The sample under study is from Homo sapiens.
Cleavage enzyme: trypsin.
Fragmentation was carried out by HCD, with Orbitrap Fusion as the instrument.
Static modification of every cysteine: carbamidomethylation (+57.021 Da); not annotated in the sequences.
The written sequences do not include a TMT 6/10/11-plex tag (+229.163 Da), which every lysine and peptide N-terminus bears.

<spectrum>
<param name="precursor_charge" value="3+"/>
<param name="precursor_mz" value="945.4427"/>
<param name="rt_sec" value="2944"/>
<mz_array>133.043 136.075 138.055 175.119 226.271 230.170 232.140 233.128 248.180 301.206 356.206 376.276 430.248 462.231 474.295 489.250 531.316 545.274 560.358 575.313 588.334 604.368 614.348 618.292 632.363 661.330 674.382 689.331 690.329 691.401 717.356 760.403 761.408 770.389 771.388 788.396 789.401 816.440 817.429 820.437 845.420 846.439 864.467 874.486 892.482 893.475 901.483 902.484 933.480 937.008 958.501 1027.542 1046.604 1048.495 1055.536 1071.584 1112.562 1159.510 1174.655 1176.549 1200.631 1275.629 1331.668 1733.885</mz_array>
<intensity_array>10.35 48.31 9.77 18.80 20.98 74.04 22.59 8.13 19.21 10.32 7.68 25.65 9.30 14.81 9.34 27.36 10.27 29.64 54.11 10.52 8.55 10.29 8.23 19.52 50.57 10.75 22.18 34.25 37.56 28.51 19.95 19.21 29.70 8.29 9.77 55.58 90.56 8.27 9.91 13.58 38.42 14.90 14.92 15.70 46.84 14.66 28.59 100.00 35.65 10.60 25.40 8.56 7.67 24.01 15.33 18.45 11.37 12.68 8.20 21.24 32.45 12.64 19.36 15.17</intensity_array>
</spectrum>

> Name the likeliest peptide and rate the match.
{"MLGTPYYGCTGEVQDSGDVITEGR": "99%"}

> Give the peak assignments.
- y7, 789.401
- intact tag, 230.170
- b4, 632.363
- immonium Y, 136.075
- b6, 892.482
- y10, 1048.495
- y2, 232.140
- y6, 674.382
- y11, 1176.549
- y1, 175.119
- b7, 1055.536
- y8, 846.439
- y4, 462.231
- y11-NH3, 1159.510
- y12, 1275.629
- b8, 1112.562
- y5, 575.313
- immonium C(cam), 133.043
- a4, 604.368
- b3, 531.316
- y7-H2O, 771.388
- b2, 474.295
- a7, 1027.542
- b4-H2O, 614.348

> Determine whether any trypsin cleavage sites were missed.
Zero missed sites.

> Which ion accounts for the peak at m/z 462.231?
That peak, m/z 462.231, is y4: the last 4 residues (TEGR), charge 1+.